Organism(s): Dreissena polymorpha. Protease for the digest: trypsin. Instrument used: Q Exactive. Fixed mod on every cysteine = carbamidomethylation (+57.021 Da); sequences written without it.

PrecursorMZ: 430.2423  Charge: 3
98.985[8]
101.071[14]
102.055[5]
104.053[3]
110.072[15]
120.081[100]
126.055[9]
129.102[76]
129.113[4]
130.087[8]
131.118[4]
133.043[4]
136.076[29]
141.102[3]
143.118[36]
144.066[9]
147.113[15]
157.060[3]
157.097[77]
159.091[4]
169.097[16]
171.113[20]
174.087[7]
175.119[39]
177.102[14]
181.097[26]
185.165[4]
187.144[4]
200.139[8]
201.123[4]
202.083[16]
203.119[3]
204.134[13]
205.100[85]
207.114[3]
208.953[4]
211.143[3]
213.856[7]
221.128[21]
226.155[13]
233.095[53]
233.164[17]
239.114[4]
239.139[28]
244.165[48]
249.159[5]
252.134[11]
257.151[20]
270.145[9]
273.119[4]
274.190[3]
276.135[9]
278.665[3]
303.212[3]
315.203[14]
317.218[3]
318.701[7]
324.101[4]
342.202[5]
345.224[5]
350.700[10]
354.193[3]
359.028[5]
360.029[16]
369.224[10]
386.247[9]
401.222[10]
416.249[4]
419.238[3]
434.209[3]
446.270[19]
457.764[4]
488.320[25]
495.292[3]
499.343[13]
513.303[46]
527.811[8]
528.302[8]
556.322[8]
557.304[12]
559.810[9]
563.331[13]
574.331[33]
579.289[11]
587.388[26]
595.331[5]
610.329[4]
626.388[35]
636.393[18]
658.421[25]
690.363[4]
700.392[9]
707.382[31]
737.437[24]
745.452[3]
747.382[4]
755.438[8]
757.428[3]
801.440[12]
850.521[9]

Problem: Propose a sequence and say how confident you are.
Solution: VAGFLTHLM[Oxidation]KR
Reliability: probable, 90%

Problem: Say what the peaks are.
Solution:
* 104.05 = Imm-M
* 110.07 = Imm-H
* 120.08 = Imm-F
* 129.11 = Imm-R
* 143.12 = a2
* 171.11 = b2
* 175.12 = y1
* 200.14 = a3
* 303.21 = y2
* 318.70 = y5-CH4SO++
* 350.70 = y5++
* 369.22 = y6-CH4SO++
* 401.22 = y6++
* 457.76 = y7++
* 527.81 = y9-CH4SO++
* 559.81 = y9++
* 563.33 = y4
* 595.33 = y10++
* 636.39 = y5-CH4SO
* 700.39 = y5
* 737.44 = y6-CH4SO
* 801.44 = y6
* 850.52 = y7-CH4SO
Probably mixed in: NSAVSIIR (2+, m/z 430.25): b2 202.08, b3 273.12, y4 488.32, y5 587.39, y6 658.42, y7 745.45